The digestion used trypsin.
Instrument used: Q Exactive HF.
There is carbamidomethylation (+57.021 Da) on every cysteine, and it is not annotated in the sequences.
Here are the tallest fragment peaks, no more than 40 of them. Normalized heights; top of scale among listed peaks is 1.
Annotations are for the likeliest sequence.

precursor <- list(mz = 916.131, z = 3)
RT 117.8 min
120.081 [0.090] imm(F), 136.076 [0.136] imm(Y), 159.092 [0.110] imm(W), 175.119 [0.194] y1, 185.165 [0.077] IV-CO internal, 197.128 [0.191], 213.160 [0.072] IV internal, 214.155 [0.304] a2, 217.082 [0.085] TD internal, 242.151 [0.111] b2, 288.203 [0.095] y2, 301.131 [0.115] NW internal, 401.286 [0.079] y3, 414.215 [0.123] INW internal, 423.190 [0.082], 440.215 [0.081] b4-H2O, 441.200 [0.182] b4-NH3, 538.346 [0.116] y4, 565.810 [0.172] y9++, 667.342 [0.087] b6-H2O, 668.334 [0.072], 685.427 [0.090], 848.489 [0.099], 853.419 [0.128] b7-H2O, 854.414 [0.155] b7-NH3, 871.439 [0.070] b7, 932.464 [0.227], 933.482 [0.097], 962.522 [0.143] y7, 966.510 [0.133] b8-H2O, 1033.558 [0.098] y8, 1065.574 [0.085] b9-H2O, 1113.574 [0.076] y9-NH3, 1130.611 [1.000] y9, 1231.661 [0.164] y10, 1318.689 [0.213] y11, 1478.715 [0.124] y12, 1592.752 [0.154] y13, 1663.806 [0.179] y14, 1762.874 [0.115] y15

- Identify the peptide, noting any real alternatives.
  1. QLTDINWIVANCSTPANYFHILR, probability 99%

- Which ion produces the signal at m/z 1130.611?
  That's y9 at m/z 1130.611, in other words the last 9 residues (PANYFHILR), charge 1+.

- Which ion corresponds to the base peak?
  m/z 1130.611 represents y9, namely the last 9 residues (PANYFHILR), charge 1+.